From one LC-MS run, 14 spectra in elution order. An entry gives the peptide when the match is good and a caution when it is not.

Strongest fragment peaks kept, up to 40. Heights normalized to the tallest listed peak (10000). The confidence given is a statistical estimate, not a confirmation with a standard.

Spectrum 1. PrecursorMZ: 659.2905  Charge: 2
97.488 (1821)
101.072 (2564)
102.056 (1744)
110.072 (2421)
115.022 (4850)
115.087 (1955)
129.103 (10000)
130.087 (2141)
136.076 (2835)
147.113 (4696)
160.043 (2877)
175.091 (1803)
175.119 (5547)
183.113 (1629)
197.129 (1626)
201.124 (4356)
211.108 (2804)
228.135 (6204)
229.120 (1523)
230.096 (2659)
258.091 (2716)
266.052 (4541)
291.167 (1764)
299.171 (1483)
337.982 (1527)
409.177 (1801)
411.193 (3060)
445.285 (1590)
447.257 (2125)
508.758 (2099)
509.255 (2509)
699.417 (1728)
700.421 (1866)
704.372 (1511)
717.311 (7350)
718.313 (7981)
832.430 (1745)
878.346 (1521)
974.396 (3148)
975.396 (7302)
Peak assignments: 175.12 = y1, 717.31 = y6, 974.40 = y8, 228.14 = b2, 211.11 = b2-NH3, 718.31 = y6 iso1, 975.40 = y8 iso1
Interpretation: LNNPC[Carbamidomethyl]PNC[Carbamidomethyl]NGR via the M+2 peak
ID confidence: leaning, 75%
Other possibilities: none of these - doubtful, 25%

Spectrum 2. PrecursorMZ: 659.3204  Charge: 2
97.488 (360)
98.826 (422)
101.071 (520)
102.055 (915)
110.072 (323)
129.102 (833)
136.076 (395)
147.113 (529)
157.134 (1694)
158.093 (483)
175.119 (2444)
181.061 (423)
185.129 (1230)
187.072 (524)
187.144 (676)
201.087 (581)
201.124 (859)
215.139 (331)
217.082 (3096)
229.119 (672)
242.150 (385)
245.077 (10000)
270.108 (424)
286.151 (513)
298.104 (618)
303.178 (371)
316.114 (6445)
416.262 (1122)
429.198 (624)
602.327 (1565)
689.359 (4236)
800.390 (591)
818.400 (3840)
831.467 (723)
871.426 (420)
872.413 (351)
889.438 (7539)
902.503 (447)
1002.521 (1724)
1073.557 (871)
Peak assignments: none
Interpretation: no confident match

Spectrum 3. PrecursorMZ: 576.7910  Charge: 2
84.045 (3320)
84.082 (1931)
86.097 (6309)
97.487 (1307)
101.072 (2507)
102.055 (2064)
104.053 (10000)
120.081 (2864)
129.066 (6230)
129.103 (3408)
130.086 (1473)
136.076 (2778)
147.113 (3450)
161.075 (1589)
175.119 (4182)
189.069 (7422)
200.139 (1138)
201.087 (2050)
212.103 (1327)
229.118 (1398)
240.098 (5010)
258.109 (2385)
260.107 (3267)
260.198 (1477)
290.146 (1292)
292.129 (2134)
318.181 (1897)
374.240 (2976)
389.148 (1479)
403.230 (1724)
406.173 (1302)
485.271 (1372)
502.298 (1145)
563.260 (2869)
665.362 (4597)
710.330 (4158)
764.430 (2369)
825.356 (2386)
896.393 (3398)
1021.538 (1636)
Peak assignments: 147.11 = y1, 260.20 = y2, 374.24 = y3, 502.30 = y4, 665.36 = y5, 764.43 = y6, 1021.54 = y9, 189.07 = b2, 260.11 = b3, 389.15 = b4, 129.10 = y1-H2O, 130.09 = y1-NH3, 485.27 = y4-NH3, 161.08 = a2, 129.07 = internal GA, 201.09 = internal AE, 229.12 = internal EV, 240.10 = internal GAE-H2O, 258.11 = internal GAE, 292.13 = internal YQ, 406.17 = internal YQN, 84.05 = imm E-H2O, 84.08 = imm K-NH3, 86.10 = imm L/I, 101.07 = imm Q, 102.06 = imm E, 104.05 = imm M, 136.08 = imm Y
Interpretation: MGAEVYQNLK
ID confidence: confident, 99%
Calculated monoisotopic mass: 1151.5645 Da; Cleavages seen: 9 of 9; Order not shown by the fragments: none

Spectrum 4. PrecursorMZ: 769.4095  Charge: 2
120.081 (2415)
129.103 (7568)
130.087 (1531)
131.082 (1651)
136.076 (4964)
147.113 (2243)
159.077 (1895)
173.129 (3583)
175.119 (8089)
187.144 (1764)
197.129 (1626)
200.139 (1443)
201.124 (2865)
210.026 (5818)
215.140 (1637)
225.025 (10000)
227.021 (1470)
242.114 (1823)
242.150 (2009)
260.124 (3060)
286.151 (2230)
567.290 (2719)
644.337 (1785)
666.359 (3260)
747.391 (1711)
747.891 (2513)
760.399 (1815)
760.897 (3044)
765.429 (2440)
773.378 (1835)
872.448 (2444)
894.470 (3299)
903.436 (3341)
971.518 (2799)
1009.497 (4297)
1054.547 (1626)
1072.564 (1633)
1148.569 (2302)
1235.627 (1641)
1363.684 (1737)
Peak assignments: none
Interpretation: unassigned

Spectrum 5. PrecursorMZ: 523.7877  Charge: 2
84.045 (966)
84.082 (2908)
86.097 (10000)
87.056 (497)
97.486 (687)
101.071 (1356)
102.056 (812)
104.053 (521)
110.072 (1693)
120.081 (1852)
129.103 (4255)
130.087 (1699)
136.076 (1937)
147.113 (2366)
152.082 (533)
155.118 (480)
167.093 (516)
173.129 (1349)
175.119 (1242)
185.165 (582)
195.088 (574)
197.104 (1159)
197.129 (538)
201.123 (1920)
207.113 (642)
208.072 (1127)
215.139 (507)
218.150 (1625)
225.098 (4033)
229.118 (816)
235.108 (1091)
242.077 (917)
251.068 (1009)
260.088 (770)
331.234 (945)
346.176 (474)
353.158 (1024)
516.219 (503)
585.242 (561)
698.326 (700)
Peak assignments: 147.11 = y1, 218.15 = y2, 331.23 = y3, 225.10 = b2, 353.16 = b3, 516.22 = b4, 129.10 = y1-H2O, 130.09 = y1-NH3, 201.12 = y2-NH3, 585.24 = b5-H2O, 698.33 = b6-H2O, 197.10 = a2, 84.05 = imm Q-NH3, 84.08 = imm K-NH3, 86.10 = imm L/I, 101.07 = imm Q, 110.07 = imm H, 136.08 = imm Y
Interpretation: SHQYSILAK
ID confidence: leaning, 75%
Other possibilities: none of these - doubtful, 25%

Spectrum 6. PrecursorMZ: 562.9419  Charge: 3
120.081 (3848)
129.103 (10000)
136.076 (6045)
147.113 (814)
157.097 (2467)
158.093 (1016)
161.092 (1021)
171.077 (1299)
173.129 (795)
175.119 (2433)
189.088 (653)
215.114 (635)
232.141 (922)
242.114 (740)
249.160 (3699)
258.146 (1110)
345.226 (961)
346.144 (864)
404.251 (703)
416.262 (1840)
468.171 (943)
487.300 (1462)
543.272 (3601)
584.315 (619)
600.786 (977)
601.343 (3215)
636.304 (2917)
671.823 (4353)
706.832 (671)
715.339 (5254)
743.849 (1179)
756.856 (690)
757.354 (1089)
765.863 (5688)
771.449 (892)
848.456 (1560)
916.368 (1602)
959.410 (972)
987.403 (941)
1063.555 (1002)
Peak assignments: 175.12 = y1, 232.14 = y2, 345.23 = y3, 416.26 = y4, 487.30 = y5, 601.34 = y6, 771.45 = y8, 1063.56 = y10, 600.79 = y11++, 636.30 = y12++, 671.82 = y13++, 715.34 = y14++, 765.86 = y15++, 157.10 = b2, 258.15 = b3, 916.37 = b9, 987.40 = b10, 158.09 = y1-NH3, 215.11 = y2-NH3, 584.32 = y6-NH3, 706.83 = y14-NH3++, 756.86 = y15-H2O++, 757.35 = y15-NH3++, 129.10 = a2, 959.41 = a10, 161.09 = internal TS-CO, 171.08 = internal TS-H2O, 189.09 = internal TS, 136.08 = imm Y
Interpretation: GVTSAADYEAVNAALGR with a sodium ion in place of a proton (+21.982 Da) (unlocalised)
ID confidence: tentative, 45%
Other possibilities: GVTSAADYEAVNAAIGR and a sodium ion in place of a proton (+21.982 Da), position not fixed by the fragments - tentative, 45%

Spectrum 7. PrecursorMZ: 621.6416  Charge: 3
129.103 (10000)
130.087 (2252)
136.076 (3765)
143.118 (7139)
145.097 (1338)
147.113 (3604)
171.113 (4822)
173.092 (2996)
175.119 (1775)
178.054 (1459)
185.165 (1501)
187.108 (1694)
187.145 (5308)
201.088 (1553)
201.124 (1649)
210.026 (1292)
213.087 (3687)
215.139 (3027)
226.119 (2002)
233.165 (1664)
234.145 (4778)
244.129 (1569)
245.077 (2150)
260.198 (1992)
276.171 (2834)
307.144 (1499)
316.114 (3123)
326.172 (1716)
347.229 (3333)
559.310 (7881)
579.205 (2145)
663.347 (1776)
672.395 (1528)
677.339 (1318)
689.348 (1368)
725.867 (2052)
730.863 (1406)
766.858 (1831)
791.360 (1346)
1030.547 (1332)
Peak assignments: 147.11 = y1, 234.15 = y2, 347.23 = y3, 559.31 = y5, 672.40 = y6, 1030.55 = y9, 171.11 = b2, 129.10 = y1-H2O, 130.09 = y1-NH3, 143.12 = a2, 316.11 = internal AED, 326.17 = internal DIP
Interpretation: VAEDVGFDKN[Deamidated]DIPDLSK
ID confidence: fairly confident, 85%
Other possibilities: none of these - doubtful, 15%
Calculated monoisotopic mass: 1861.8945 Da; Cleavages seen: 7 of 16; Order not shown by the fragments: V1-A2, E3-D8, K9-D11, P13-D14

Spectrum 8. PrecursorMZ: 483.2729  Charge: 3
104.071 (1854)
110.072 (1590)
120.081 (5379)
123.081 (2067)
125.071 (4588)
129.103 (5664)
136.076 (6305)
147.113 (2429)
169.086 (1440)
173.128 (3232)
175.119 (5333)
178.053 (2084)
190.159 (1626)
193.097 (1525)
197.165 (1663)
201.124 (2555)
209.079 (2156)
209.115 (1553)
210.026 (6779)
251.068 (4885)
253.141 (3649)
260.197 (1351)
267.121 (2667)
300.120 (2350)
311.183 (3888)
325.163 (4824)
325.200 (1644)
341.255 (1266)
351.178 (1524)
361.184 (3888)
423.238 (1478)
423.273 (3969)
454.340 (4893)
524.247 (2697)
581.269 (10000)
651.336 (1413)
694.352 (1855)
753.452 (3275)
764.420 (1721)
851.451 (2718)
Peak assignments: 175.12 = y1, 361.18 = y3, 524.25 = y4, 581.27 = y5, 694.35 = y6, 341.26 = b3, 454.34 = b4, 753.45 = b7, 651.34 = y12-NH3++, 300.12 = internal PSD, 136.08 = imm Y
Interpretation: KLVIPSDLGYGER via the M+1 peak
ID confidence: confident, 98%
Calculated monoisotopic mass: 1445.7878 Da; Cleavages seen: 7 of 12; Order not shown by the fragments: K1-V3, P5-D7, G11-E12

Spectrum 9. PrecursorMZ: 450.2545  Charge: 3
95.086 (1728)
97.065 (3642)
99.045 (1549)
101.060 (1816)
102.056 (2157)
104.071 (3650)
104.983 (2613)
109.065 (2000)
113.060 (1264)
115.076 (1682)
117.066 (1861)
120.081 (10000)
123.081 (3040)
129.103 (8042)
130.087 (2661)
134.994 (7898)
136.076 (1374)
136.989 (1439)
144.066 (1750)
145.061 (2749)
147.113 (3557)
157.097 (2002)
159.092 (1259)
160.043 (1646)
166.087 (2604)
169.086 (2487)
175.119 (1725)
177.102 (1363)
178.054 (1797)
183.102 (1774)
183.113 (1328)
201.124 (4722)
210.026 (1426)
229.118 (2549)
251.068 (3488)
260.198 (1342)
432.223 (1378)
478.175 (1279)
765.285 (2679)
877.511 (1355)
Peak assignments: 147.11 = y1, 260.20 = y2, 877.51 = y7, 145.06 = b2, 129.10 = y1-H2O, 130.09 = y1-NH3, 117.07 = a2, 102.06 = imm E, 120.08 = imm F
Interpretation: SGVEVFNKDLLK
ID confidence: leaning, 75%
Other possibilities: none of these - doubtful, 25%

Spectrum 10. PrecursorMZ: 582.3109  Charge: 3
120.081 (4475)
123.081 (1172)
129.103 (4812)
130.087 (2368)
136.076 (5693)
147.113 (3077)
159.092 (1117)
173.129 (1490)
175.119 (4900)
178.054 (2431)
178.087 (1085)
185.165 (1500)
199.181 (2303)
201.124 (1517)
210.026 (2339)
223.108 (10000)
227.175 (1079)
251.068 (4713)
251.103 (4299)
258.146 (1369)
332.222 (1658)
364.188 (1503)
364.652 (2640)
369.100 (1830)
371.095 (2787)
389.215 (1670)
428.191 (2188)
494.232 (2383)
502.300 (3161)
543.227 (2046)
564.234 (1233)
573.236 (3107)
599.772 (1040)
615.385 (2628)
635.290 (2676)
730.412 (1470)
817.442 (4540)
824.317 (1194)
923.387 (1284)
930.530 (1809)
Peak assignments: 175.12 = y1, 389.22 = y3, 502.30 = y4, 615.39 = y5, 730.41 = y6, 817.44 = y7, 930.53 = y8
Interpretation: IGGTEEQVLSDILVDR via the M+1 peak
ID confidence: fairly confident, 90%
Calculated monoisotopic mass: 1742.9050 Da; Cleavages seen: 7 of 15; Order not shown by the fragments: I1-V8, V14-D15

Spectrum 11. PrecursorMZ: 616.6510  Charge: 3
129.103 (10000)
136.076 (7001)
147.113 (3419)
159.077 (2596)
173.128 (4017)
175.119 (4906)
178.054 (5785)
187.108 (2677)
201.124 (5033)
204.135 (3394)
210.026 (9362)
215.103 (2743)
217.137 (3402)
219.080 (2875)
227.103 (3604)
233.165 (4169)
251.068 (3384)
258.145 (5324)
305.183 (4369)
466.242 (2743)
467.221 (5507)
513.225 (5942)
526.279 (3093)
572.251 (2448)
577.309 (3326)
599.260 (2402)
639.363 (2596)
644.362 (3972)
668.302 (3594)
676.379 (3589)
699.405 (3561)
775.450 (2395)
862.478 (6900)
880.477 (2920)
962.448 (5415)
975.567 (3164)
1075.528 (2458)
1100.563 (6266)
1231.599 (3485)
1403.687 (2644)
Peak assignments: 147.11 = y1, 204.14 = y2, 305.18 = y3, 880.48 = y8, 1100.56 = y10, 1231.60 = y11, 1403.69 = y13, 201.12 = b2, 129.10 = y1-H2O, 187.11 = y2-NH3, 173.13 = a2, 136.08 = imm Y
Interpretation: ISMLATMGYITPEITGK with a sodium ion in place of a proton (+21.982 Da) (unlocalised)
ID confidence: fairly confident, 90%

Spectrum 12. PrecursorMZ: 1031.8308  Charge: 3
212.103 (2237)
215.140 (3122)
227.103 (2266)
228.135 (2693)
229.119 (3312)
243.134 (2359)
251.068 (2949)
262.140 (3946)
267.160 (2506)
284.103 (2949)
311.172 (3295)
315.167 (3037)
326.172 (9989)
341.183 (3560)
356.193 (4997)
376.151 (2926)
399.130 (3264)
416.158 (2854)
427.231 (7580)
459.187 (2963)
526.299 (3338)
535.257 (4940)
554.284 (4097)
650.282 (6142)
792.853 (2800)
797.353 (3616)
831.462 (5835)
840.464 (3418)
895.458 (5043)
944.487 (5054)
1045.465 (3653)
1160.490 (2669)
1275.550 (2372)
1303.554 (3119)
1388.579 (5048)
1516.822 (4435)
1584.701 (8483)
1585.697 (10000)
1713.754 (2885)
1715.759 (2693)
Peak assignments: 262.14 = y2, 535.26 = y4, 650.28 = y5, 797.35 = y6, 1045.47 = y8, 1160.49 = y9, 1388.58 = y11, 1584.70 = y13, 792.85 = y13++, 1713.75 = y14, 228.14 = b2, 356.19 = b3, 427.23 = b4, 526.30 = b5, 840.46 = b8, 212.10 = internal NP, 227.10 = internal EP, 229.12 = internal LD, 311.17 = internal NPV, 315.17 = internal SNI, 326.17 = internal PVE, 1585.70 = y13 iso1
Interpretation: NIQAVSNILDNPVEPVNNDTFFDC[Carbamidomethyl]LDK via the M+2 peak
ID confidence: fairly confident, 85%
Other possibilities: NIQAVSNILDN[Deamidated]PVEPVNNDTFFDC[Carbamidomethyl]LDK via the M+1 peak - doubtful, 10%
Calculated monoisotopic mass: 3090.4604 Da; Cleavages seen: 14 of 26; Order not shown by the fragments: N1-I2, S6-I8, L9-V13, P15-V16, T20-F21, C24-L25, D26-K27

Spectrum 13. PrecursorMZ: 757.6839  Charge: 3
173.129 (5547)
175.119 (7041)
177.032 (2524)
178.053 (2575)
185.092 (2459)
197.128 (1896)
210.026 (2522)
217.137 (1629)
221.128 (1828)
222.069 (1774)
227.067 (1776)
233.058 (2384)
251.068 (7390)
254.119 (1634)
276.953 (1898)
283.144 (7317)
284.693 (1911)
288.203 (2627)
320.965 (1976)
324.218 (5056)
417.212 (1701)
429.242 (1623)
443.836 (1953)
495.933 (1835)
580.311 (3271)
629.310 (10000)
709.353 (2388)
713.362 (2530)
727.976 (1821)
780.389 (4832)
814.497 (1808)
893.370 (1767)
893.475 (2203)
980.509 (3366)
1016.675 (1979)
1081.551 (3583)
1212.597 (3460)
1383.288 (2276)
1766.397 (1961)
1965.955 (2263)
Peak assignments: 175.12 = y1, 580.31 = y4, 709.35 = y5, 780.39 = y6, 893.48 = y7, 980.51 = y8, 1081.55 = y9, 1212.60 = y10, 283.14 = a2
Interpretation: FYSSNSDKEMTSLAEYIER via the M+1 peak
ID confidence: fairly confident, 90%
Calculated monoisotopic mass: 2269.0209 Da; Cleavages seen: 8 of 18; Order not shown by the fragments: F1-E9, Y16-E18

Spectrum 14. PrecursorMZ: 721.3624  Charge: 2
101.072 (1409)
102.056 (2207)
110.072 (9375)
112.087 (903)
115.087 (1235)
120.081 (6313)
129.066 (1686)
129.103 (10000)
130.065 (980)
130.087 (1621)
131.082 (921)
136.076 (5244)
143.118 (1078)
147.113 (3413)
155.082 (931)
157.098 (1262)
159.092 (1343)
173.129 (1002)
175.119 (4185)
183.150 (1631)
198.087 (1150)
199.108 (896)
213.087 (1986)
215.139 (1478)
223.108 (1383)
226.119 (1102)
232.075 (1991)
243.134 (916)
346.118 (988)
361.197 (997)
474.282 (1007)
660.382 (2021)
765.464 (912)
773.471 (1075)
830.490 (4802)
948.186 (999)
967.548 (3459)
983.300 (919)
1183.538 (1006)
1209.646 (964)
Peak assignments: 175.12 = y1, 361.20 = y2, 474.28 = y3, 660.38 = y5, 773.47 = y6, 830.49 = y7, 967.55 = y8, 1209.65 = y10, 232.08 = b2, 346.12 = b3, 101.07 = imm Q, 110.07 = imm H, 112.09 = imm R-NH3, 159.09 = imm W
Interpretation: AC[Carbamidomethyl]NQHGISVIWR via the M+1 peak
ID confidence: fairly confident, 90%
Calculated monoisotopic mass: 1439.7092 Da; Cleavages seen: 9 of 11; Order not shown by the fragments: A1-C2, S8-V9

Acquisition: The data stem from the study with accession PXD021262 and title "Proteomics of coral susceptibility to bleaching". Experimental condition: organism: Montipora capitata; material: coral tissue and skeletal matrix. Proteins were cut into peptides with trypsin. The mass spectrometer used was Q Exactive, with HCD as the fragmentation method.